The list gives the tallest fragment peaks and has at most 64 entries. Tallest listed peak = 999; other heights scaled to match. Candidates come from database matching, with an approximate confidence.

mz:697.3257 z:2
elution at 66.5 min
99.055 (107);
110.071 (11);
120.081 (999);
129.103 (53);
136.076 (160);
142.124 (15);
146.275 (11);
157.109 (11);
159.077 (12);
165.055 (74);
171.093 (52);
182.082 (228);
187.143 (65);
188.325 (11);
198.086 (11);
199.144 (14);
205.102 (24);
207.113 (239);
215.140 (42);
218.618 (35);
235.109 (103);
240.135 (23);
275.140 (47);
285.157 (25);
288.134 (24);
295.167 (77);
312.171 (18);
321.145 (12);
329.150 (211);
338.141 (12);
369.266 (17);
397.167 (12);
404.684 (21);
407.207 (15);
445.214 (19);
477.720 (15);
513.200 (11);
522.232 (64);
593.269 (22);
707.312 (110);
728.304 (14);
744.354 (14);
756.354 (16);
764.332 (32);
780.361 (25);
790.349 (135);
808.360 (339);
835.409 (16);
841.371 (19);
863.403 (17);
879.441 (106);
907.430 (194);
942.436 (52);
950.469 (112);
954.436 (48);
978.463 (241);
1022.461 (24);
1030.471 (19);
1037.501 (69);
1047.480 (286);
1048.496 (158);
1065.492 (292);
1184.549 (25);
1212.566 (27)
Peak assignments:
mz,ion
182.082,y1
329.150,y2
407.207,b3
522.232,b4
593.269,b5
707.312,b6
808.360,b7
404.684,b7(2+)
907.430,b8
978.463,b9
1065.492,b10
1212.566,b11
790.349,b7-H2O
445.214,b8-H2O(2+)
1047.480,b10-H2O
780.361,a7
950.469,a9
1037.501,a10
159.077,int. AS
207.113,int. SF-CO
235.109,int. SF
120.081,immonium F
136.076,immonium Y
Proposed sequence: RSYDANTVASFY
Confidence in the match: 99%
Other contenders: n/a
Modified residues: none | Bond coverage: 9 of 11 | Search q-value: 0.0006 | Protein match: Chromodomain-helicase-DNA-binding protein 9 (CHD9, Q3L8U1) | Taxon: Homo sapiens | Measured neutral mass: 1392.637 Da

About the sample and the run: The biological material was derived from Homo sapiens. The sample: extract: MHC class I immunoprecipitated peptides. Measurement was carried out with no protease digestion. Mass spectrometer used: orbitrap.